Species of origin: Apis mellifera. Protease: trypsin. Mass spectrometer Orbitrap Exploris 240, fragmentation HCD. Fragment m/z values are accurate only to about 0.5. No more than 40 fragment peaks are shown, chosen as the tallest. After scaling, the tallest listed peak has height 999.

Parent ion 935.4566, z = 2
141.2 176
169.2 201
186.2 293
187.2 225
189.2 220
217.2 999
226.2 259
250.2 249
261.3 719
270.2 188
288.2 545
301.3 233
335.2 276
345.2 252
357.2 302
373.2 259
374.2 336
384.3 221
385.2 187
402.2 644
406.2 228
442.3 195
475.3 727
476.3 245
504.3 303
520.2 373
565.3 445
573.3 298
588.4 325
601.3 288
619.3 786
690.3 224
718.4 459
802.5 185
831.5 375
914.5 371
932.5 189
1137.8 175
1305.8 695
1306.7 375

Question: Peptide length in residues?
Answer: It has 17 residues.

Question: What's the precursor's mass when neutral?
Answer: 1868.899 Da, which is the difference m/z − 1.00728 multiplied by 2.

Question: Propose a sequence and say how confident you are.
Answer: TDANYPAGFMDVITINK (99%)

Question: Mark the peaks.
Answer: a2 189.2; b2 217.2; y2 261.3; b3-18 270.2; b3 288.2; y3 374.2; b4-18 384.3; b4 402.2; y4 475.3; y4 iso1 476.3; b5 565.3; y5 588.4; y7 802.5; y10 1137.8; y12 1305.8; y12 iso1 1306.7

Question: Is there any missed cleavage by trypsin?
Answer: No missed cleavages.

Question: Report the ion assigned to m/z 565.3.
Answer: For m/z 565.3, the assignment is b5: the first 5 residues (TDANY), charge 1+.

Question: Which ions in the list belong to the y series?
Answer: y2, y3, y4, y5, y7, y10 and y12.